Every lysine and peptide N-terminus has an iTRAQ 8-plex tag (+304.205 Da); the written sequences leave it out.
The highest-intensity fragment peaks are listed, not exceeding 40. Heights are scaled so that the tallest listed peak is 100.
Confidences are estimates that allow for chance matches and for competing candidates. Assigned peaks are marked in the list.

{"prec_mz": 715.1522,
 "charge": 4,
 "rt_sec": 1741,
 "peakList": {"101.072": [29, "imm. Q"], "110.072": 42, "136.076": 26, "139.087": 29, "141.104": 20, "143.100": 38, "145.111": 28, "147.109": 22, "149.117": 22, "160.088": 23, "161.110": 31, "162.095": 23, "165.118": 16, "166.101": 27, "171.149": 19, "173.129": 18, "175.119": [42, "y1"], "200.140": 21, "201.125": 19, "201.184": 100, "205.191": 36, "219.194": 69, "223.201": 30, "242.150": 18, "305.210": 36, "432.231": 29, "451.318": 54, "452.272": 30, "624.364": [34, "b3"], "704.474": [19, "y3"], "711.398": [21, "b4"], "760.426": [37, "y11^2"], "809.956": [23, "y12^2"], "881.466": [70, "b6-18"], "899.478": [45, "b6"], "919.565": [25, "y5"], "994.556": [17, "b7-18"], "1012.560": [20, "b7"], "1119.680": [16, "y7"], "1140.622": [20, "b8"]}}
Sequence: FTASTSIQVVGDDLTVTNPKR, probability 0.99
Elemental formula: C111[13C]14H209N33[15N]2O40
Bond coverage: 11 of 20
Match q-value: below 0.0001
Observed mass: 2856.580 Da

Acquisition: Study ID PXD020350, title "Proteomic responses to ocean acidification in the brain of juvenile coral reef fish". Sample source (organism): Acanthochromis polyacanthus. The enzyme used for digestion was trypsin. Data were collected on Q Exactive HF.